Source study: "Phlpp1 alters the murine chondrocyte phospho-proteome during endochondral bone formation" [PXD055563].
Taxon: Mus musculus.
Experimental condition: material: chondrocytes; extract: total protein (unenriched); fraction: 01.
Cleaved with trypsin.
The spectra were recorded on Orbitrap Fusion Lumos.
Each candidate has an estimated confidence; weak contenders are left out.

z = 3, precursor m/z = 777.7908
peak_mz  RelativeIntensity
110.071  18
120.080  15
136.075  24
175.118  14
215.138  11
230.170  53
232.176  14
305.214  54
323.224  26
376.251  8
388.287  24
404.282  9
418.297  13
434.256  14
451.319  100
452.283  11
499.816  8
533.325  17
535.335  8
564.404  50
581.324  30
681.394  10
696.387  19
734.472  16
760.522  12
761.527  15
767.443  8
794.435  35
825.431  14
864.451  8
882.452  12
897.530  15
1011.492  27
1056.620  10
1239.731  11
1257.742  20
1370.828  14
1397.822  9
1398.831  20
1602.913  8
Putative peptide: (+304.21)-K(+304.21)NFATSLYSM(+15.99)IK(+304.21)
P(correct): 0.99
Formula: C88[13C]21H178N18[15N]6O28S; Theoretical neutral mass: 2330.3490 Da; Mass error: +0.7 ppm; Intensity explained: 47%; Bond coverage: 8 of 11; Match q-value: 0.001; Source protein: Annexin A5 (Anxa5, P48036); Species: Mus musculus; Neutral mass: 2330.351 Da
Identified fragments: immonium F = 120.080, immonium Y = 136.075, cleaved tag = 305.214, y1 = 451.319, b3(2+) = 499.816, b4(2+) = 535.335, y2 = 564.404, y7(2+) = 581.324, y4-CH4SO = 734.472, b8(2+) = 767.443, y5-CH4SO = 897.530, b6-H2O = 1239.731, b6 = 1257.742, b7 = 1370.828, b9-H2O = 1602.913